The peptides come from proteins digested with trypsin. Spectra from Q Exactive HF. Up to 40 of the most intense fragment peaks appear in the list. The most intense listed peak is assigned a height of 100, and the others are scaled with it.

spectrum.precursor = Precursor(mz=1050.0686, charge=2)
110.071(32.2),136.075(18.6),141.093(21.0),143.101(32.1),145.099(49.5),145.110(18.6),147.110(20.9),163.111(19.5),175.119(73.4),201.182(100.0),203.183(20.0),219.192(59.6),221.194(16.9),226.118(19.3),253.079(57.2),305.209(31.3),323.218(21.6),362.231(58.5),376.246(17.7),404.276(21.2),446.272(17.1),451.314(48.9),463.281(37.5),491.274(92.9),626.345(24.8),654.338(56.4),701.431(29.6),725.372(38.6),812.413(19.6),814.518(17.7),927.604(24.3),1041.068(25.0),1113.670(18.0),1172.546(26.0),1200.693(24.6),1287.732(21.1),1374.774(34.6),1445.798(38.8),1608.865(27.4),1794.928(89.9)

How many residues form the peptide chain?
It has 18 residues.

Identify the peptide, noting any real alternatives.
[iTRAQ8plex]-GEYASSSGEILGVVSAIR
Match confidence: very high

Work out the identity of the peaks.
136.08 (immonium Y), 175.12 (y1), 362.23 (b1), 446.27 (y4), 463.28 (a2), 491.27 (b2), 626.35 (a3), 654.34 (b3), 701.43 (y7), 725.37 (b4), 812.41 (b5), 814.52 (y8), 927.60 (y9), 1041.07 (precursor-H2O²⁺), 1113.67 (y11), 1172.55 (b9), 1200.69 (y12), 1287.73 (y13), 1374.77 (y14), 1445.80 (y15), 1608.87 (y16)